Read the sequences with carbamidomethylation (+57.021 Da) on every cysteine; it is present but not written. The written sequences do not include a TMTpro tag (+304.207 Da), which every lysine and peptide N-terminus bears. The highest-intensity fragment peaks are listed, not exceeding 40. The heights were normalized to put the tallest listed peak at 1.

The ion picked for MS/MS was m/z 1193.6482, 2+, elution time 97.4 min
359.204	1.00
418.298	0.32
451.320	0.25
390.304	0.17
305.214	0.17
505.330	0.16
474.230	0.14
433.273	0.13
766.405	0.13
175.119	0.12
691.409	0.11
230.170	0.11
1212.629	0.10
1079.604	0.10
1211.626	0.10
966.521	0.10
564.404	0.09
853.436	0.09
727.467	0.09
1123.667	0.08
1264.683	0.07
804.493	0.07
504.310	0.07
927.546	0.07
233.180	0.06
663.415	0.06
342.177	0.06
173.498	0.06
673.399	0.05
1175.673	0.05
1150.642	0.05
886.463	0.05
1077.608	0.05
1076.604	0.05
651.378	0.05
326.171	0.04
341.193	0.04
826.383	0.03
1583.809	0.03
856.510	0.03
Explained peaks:
ion	m/z
y1	175.119
cleaved tag	305.214
internal PVE	326.171
y3-H2O	341.193
y3-NH3	342.177
y3	359.204
a1	390.304
b1	418.298
y4	474.230
b2	505.330
a3	663.415
b3-H2O	673.399
b3	691.409
b4	804.493
y8	886.463
b7	1076.604
b7 isotope	1077.608
b8	1175.673
y11	1211.626
y11 isotope	1212.629
Best candidate: ISWLTNGVPVEIALDDPSR - 99%
Mods: only the fixed ones
Chemical formula: C101[13C]7H173N25[15N]2O33
Theoretical neutral mass: 2385.2865 Da
Bonds covered: 10 of 18
Precursor neutral mass: 2385.282 Da
Order taken from the database: T5-G7, P9-E11, I12-D15, P17-S18

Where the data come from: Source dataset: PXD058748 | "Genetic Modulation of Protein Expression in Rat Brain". Derived from Rattus norvegicus. Conditions of this sample: material: whole brain. Cleavage enzyme: trypsin. Setup: Orbitrap Fusion, HCD.